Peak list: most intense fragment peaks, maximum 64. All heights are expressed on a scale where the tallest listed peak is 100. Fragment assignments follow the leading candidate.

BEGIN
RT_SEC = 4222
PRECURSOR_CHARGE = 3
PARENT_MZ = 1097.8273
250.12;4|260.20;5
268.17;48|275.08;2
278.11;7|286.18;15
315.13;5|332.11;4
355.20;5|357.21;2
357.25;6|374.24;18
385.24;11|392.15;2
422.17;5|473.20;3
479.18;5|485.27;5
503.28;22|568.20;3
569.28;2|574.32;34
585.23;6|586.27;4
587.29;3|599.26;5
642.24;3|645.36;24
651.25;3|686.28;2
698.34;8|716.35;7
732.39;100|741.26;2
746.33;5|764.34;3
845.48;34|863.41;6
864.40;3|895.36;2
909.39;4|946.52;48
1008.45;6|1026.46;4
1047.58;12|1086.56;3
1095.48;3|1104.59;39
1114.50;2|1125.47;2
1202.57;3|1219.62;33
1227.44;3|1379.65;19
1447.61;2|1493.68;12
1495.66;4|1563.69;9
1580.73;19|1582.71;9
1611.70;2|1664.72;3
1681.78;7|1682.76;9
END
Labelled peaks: 732.39 (y_7), 268.17 (b_3-H2O), 946.52 (y_9), 1104.59 (y_11), 574.32 (y_5), 845.48 (y_8), 1219.62 (y_12), 645.36 (y_6), 503.28 (y_4), 1580.73 (y_15), 1379.65 (y_13), 374.24 (y_3), 286.18 (b_3), 1047.58 (y_10), 1493.68 (y_14), 385.24 (b_4), 1563.69 (y_15-NH3), 698.34 (b_7-H2O), 1681.78 (y_16), 278.11 (internal YN), 716.35 (b_7), 863.41 (b_8), 315.13 (internal AEN), 260.20 (y_2), 479.18 (internal SDEF), 485.27 (y_4-H2O), 422.17 (internal SGYN), 332.11 (internal SDE), 250.12 (internal YN-CO), 275.08 (internal NC[Carbamidomethyl]), 392.15 (internal DEF), 357.21 (y_3-NH3)
Suggested sequence: ATLVSDEFYSGYNYTSNC[Carbamidomethyl]DGTTISAAENIK (confident, 99%)
Mods: carbamidomethylation on C18
Elemental formula: C141H211N35O54S
Precursor error: +1.2 ppm
Matched intensity: 83%
Bond coverage: 19 of 29
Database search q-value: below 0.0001
Source protein: Aminotransferase class I/classII large domain-containing protein (SMACR_07234, A0A8S8ZL35)
Order not shown by the fragments: A1-L3, S5-E7, Y9-Y14, I29-K30

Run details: The origin of the sample is Sordaria macrospora. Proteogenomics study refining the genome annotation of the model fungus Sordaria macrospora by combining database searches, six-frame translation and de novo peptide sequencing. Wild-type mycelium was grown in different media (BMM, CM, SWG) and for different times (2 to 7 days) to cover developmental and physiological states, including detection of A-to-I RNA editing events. Sample details: strain: R19027 (wild type); genotype: wild type; genome: PRJNA391581; material: mycelium; time: 7 days; medium: BMM liquid medium; method: trypsin digestion, pH 8. Cleavage enzyme: trypsin.